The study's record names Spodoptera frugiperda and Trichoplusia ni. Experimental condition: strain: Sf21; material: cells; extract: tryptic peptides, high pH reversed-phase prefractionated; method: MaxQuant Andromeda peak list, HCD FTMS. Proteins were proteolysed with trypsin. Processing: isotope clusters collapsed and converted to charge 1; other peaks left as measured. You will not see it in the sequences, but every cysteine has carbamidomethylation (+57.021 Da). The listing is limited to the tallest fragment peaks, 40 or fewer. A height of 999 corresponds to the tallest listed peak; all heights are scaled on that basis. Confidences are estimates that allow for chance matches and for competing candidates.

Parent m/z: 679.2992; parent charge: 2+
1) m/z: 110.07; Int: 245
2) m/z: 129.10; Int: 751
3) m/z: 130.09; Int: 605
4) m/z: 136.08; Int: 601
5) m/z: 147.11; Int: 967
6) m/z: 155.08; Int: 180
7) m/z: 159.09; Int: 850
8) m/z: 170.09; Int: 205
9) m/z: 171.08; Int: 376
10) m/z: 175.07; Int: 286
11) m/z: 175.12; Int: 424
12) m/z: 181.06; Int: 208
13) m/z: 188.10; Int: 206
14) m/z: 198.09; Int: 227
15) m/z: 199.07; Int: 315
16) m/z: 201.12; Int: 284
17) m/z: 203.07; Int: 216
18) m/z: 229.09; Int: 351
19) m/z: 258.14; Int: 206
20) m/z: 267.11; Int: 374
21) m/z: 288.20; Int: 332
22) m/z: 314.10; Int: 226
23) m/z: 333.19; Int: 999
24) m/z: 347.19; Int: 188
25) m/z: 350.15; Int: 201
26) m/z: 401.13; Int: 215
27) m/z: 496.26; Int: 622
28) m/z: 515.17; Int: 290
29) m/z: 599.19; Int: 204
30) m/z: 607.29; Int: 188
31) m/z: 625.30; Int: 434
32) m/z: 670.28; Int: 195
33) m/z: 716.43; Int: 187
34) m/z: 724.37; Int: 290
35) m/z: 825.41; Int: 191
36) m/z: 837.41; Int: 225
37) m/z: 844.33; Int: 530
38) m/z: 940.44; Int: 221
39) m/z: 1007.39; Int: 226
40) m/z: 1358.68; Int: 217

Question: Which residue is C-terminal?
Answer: K, that is, lysine.

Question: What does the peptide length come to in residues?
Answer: It contains 11 residues.

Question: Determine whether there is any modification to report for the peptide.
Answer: Negative.

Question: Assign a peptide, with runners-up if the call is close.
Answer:
- QSDSDTVEYWK (high, 99%)

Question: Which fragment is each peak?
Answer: y1 147.11, y2 333.19, y3 496.26, y4 625.30, y5 724.37, y6 825.41, y7 940.44, y1-H2O 129.10, y1-NH3 130.09, y4-H2O 607.29, b2-H2O 198.09, b2-NH3 199.07, b3-NH3 314.10, b4-NH3 401.13, b5-H2O 515.17, b8-H2O 844.33, b9-H2O 1007.39, a2 188.10, internal SD-CO 175.07, internal TV 201.12, internal SD 203.07, internal YW 350.15, Y immonium 136.08, W immonium 159.09

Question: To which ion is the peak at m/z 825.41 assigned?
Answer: The signal at m/z 825.41 is annotated y6: the last 6 residues (TVEYWK), charge 1+.

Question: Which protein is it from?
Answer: LOW QUALITY PROTEIN: nuclear distribution protein nudE-like 1 (LOC118264110, A0A9R0E996, Spodoptera frugiperda), residues 6 to 16; the same sequence is also encoded elsewhere (other genes: 1).

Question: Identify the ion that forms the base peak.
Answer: At m/z 333.19 the ion is y2, which denotes the last 2 residues (WK), charge 1+.

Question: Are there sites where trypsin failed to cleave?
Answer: Missed cleavages: none.